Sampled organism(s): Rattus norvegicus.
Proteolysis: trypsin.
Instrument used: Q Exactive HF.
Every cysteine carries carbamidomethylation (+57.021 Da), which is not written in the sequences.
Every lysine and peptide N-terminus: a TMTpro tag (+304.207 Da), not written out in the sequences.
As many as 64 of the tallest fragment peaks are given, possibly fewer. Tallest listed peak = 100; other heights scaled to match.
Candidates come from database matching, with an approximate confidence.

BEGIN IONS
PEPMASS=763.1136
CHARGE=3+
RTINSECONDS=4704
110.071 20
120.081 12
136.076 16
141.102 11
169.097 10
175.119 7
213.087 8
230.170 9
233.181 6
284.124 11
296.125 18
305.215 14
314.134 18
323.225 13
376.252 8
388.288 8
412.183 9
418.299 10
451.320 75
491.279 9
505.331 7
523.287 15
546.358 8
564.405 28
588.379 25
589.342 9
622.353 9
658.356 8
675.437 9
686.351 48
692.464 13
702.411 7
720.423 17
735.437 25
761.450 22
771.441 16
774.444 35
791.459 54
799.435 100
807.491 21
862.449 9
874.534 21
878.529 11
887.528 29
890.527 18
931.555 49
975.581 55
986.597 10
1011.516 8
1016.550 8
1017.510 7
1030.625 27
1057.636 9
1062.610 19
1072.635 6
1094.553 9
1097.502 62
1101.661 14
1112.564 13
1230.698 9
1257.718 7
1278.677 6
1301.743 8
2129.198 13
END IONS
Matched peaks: y1 at 451.32, b6 at 931.56, y4 at 774.44, y5 at 887.53, b7 at 1030.63, y2 at 588.38, b4 at 761.45, b5 at 874.53, immonium H at 110.07, b8 at 1101.66, intact tag at 305.22, b1 at 418.30, y6 at 986.60, y7 at 1057.64, b9 at 1230.70, b10 at 1301.74, b2 at 546.36, y9 at 1257.72
ID: LQSQLGVAEAVLGEHK (firm, 99%)
Chemical formula: C89[13C]14H173N23[15N]4O30
Precursor mass error: -0.1 ppm
Share of listed intensity explained: 33%
Bond coverage: 13 of 15
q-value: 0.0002
Taxon: Rattus norvegicus
Stretches of unproven order: S3-Q4, G13-E14
Likely interfering peptide: AM(+15.99)YLPDTLSPADQLK, charge 3, m/z 763.09; its peaks: b2 at 523.29, y2 at 564.41, b3 at 686.35, y3 at 692.46, b4 at 799.44, y4 at 807.49, y5 at 878.53, y6 at 975.58, b6 at 1011.52, y7 at 1062.61, b7 at 1112.56